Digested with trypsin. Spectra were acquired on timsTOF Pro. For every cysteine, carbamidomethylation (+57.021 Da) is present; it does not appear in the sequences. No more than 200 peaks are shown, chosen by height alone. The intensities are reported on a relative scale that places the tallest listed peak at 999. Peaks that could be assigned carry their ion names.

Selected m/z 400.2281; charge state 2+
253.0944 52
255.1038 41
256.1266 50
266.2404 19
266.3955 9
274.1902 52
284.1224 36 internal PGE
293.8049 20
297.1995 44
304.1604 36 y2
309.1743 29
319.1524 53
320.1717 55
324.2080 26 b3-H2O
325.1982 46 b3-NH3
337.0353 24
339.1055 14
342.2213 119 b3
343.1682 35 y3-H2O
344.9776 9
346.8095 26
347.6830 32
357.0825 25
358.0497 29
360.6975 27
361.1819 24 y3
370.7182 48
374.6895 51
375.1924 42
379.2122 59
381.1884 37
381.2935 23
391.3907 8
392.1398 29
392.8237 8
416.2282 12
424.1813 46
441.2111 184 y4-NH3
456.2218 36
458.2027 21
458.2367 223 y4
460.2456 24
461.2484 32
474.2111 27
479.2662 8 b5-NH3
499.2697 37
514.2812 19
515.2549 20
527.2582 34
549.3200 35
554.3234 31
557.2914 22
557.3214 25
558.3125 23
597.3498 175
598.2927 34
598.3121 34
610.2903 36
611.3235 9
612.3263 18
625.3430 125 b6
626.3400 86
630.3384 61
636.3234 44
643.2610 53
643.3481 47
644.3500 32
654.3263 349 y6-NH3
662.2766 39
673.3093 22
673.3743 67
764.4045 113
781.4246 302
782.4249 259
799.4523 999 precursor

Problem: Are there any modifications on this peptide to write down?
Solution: No modification to report.

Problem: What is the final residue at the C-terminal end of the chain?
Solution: Arginine, i.e. R.

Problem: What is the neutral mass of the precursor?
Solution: Applying (m/z − 1.00728) × 2 yields 798.442 Da.

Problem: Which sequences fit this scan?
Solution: KGRPGER
Confidence: 95%

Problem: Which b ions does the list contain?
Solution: b3 and b6.